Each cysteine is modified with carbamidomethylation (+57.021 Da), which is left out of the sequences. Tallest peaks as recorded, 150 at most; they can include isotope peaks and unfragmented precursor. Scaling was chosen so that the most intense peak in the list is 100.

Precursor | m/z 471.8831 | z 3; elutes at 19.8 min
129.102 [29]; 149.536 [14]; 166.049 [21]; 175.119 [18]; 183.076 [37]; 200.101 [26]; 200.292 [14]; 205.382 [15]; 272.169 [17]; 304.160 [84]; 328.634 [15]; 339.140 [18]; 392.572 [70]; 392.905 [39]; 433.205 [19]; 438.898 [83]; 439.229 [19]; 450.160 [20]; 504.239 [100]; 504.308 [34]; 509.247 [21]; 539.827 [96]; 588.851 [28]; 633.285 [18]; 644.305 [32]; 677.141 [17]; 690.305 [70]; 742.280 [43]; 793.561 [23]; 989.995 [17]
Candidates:
- SNHVASGAGEAEER (very high)
Mods: none; Error: -0.4 ppm; Share of listed intensity explained: 33%; Neutral mass: 1412.627 Da
Fragment assignments: 175.119 = y(1), 304.160 = y(2), 433.205 = y(3), 504.239 = y(4), 633.285 = y(5), 690.305 = y(6), 339.140 = b(3), 509.247 = b(5)

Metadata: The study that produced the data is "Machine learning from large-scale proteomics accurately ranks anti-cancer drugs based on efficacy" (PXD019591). Source species: Homo sapiens. Experimental condition: material: cancer cell line. Digestion enzyme: trypsin. The instrument used was Q Exactive Plus.